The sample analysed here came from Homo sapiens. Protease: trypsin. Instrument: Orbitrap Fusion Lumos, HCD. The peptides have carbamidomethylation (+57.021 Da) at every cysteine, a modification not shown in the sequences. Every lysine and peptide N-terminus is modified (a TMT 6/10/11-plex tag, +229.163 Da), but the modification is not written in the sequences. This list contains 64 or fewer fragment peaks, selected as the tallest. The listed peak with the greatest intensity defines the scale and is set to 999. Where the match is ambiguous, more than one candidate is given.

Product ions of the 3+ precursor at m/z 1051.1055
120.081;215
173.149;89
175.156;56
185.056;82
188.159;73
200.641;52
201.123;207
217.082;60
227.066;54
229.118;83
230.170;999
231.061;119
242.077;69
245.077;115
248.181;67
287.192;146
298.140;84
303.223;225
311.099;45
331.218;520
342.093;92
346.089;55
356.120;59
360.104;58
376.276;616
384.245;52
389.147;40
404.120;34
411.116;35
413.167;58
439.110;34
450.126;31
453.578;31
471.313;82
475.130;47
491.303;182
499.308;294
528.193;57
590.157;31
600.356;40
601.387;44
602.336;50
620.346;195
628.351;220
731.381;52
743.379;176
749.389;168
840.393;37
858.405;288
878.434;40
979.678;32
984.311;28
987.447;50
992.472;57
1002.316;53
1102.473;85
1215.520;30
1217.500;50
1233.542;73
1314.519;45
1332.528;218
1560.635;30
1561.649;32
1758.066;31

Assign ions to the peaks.
- 120.081: F immonium
- 201.123: internal DI-CO
- 217.082: internal ED-CO
- 227.066: internal ED-H2O
- 229.118: internal DI
- 230.170: whole tag
- 231.061: internal DD
- 245.077: internal ED
- 298.140: internal PAE
- 303.223: a1
- 331.218: b1
- 342.093: internal EDD-H2O
- 346.089: internal DDD
- 360.104: internal EDD
- 376.276: y1
- 413.167: internal PAED
- 471.313: a3
- 475.130: internal DDED
- 491.303: y2
- 499.308: b3
- 528.193: internal PAEDD
- 600.356: a4
- 602.336: y3-H2O
- 620.346: y3
- 628.351: b4
- 731.381: y4-H2O
- 743.379: b5
- 749.389: y4
- 840.393: b6-H2O
- 858.405: b6
- 878.434: y5
- 987.447: b7
- 992.472: y6
- 1102.473: b8
- 1217.500: b9
- 1233.542: y9-H3PO4
- 1314.519: b10-H2O
- 1332.528: b10
- 1560.635: b12
- 1561.649: b12 13C

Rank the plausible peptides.
1) TPAEDDEDDDIDLFGS[+79.9663]DNEEEDK	99%

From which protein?
Elongation factor 1-delta (EEF1D, P29692), residues 147 to 169.

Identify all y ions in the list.
y1, y2, y3, y4, y5 and y6.

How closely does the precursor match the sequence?
That is an error of -0.7 ppm, since the calculated m/z is 1051.1062.

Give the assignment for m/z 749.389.
Peak m/z 749.389 -> y4: the last 4 residues (EEDK), charge 1+.